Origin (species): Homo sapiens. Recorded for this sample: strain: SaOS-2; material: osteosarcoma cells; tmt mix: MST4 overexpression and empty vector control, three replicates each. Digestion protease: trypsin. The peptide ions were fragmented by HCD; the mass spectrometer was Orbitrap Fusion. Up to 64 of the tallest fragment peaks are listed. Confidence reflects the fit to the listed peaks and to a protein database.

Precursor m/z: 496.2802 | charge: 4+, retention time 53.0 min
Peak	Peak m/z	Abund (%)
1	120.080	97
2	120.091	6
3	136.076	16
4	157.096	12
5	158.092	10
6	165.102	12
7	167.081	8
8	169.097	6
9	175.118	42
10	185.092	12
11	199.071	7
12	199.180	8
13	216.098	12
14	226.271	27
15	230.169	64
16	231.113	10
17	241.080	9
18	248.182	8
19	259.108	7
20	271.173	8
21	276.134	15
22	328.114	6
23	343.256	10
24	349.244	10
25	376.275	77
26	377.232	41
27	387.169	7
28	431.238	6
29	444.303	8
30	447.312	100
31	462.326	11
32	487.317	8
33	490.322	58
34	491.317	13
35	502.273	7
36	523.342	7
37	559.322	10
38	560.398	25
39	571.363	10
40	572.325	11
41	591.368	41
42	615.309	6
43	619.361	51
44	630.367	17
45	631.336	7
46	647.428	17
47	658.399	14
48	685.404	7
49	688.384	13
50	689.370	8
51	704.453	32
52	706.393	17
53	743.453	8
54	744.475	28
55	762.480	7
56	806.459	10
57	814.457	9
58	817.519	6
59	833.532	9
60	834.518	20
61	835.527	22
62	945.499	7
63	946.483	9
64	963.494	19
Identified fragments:
  376.275 y1+ +K[TMT6plex]
  447.312 y2+ +A
  560.398 y3+ +I
  647.428 y4+ +S
  744.475 y5+ +P
  377.232 b1+ +[TMT6plex]-F
  490.322 b2+ +L
  619.361 b3+ +E
  706.393 b4+ +S
  963.494 b6+ +QE
  688.384 b4-H2O+
  349.244 a1+
  462.326 a2+
  591.368 a3+
  157.096 int(PS-CO)
  167.081 int(PS-H2O)
  185.092 int(PS)
  216.098 int(SQ)
  276.134 int(FQ)
  120.080 F immonium
  230.169 cleaved tag
Call: [TMT6plex]-FLESQEFQPSIAK[TMT6plex] 99%
Modified residues: a TMT 6/10/11-plex tag on the N-terminus and a TMT 6/10/11-plex tag on K13
Error: -0.5 ppm
Bond coverage: 10 of 12
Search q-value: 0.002
Residues whose order the peaks leave open: Q5-E6, F7-Q8